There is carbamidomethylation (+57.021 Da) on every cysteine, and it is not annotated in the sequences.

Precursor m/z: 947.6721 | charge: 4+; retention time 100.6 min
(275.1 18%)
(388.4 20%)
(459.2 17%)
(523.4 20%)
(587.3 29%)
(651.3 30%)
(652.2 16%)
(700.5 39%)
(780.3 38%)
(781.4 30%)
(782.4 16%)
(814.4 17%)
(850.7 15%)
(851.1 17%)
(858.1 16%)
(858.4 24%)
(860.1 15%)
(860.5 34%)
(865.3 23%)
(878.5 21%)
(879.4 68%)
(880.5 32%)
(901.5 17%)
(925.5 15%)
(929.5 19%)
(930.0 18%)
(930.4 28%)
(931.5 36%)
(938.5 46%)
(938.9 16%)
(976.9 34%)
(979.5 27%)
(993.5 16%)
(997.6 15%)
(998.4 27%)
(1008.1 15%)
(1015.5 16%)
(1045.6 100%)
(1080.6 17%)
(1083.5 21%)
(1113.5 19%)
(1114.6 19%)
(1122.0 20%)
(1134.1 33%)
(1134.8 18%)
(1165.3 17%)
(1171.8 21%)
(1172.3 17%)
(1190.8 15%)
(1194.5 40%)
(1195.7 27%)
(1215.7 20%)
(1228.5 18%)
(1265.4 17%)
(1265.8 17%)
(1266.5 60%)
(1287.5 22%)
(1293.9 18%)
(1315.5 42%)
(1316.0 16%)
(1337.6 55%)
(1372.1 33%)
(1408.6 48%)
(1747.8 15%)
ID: VELPSCESDTDAHCVGEGADLSNEGINACLQALGAK (prob. 90%)
PTMs: only the fixed ones; Chemical formula: C153H247N45O61S3; Theoretical neutral mass: 3786.6771 Da; Bond coverage: 14 of 35; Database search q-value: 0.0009; Organism: Prymnesium parvum; Observed mass: 3786.659 Da
Explained peaks:
(275.1 18%) y3
(388.4 20%) y4
(459.2 17%) y5
(523.4 20%) y10(2+)
(587.3 29%) y6
(651.3 30%) ?
(652.2 16%) ?
(700.5 39%) y7
(780.3 38%) ?
(781.4 30%) ?
(782.4 16%) ?
(814.4 17%) ?
(850.7 15%) ?
(851.1 17%) b15(2+)
(858.1 16%) ?
(858.4 24%) ?
(860.1 15%) ?
(860.5 34%) y8
(865.3 23%) ?
(878.5 21%) ?
(879.4 68%) b16(2+)
(880.5 32%) ?
(901.5 17%) ?
(925.5 15%) ?
(929.5 19%) ?
(930.0 18%) ?
(930.4 28%) ?
(931.5 36%) y9
(938.5 46%) ?
(938.9 16%) ?
(976.9 34%) ?
(979.5 27%) ?
(993.5 16%) ?
(997.6 15%) ?
(998.4 27%) ?
(1008.1 15%) b19(2+)
(1015.5 16%) ?
(1045.6 100%) y10
(1080.6 17%) ?
(1083.5 21%) ?
(1113.5 19%) ?
(1114.6 19%) ?
(1122.0 20%) b21(2+)
(1134.1 33%) ?
(1134.8 18%) ?
(1165.3 17%) y23-H2O(2+) or b22(2+)
(1171.8 21%) ?
(1172.3 17%) ?
(1190.8 15%) ?
(1194.5 40%) ?
(1195.7 27%) ?
(1215.7 20%) y12
(1228.5 18%) ?
(1265.4 17%) ?
(1265.8 17%) ?
(1266.5 60%) ?
(1287.5 22%) b24(2+) or b12-NH3
(1293.9 18%) ?
(1315.5 42%) b25(2+)
(1316.0 16%) ?
(1337.6 55%) ?
(1372.1 33%) b26(2+)
(1408.6 48%) ?
(1747.8 15%) ?

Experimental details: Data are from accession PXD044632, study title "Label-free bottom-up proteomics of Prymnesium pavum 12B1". The specimen is from Prymnesium parvum. Conditions of this sample: strain: 12B1; material: lyophilized cell pellet; extract: tryptic peptides (urea/SDS lysate). Cleavage enzyme: trypsin. The spectra come from Orbitrap Fusion, and fragmentation was by CID. Fragment masses are of low resolution, good to about 0.5 m/z.